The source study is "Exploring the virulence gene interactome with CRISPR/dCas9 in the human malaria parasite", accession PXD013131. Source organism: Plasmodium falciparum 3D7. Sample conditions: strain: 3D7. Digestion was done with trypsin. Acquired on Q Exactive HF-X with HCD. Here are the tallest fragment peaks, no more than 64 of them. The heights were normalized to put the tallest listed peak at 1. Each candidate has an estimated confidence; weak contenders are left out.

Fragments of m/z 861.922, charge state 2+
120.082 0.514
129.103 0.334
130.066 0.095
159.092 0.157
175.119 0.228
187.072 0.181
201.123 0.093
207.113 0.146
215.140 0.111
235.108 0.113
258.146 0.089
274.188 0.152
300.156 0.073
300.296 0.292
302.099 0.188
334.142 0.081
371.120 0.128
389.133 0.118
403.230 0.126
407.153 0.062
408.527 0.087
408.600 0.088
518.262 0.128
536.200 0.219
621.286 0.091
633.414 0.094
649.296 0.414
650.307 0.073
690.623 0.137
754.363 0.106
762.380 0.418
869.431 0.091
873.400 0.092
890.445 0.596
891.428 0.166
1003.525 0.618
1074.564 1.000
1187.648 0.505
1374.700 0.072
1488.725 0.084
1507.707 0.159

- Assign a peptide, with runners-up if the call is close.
  FSDGEIALQIMDEVR - high

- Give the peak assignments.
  [(120.08, "imm F"), (175.12, "y1+"), (187.07, "int(GE)"), (207.11, "a2+"), (235.11, "b2+"), (274.19, "y2+"), (300.16, "int(GEI)"), (302.10, "int(DGE)"), (389.13, "int(SDGE)"), (403.23, "y3+"), (407.15, "b4+"), (518.26, "y4+"), (536.20, "b5+"), (649.30, "y5+"), (762.38, "y6+"), (890.45, "y7+"), (1003.53, "y8+"), (1187.65, "y10+"), (1488.73, "y13+")]

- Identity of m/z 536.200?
  What appears at m/z 536.200 is b5+, namely the first 5 residues (FSDGE), charge 1+.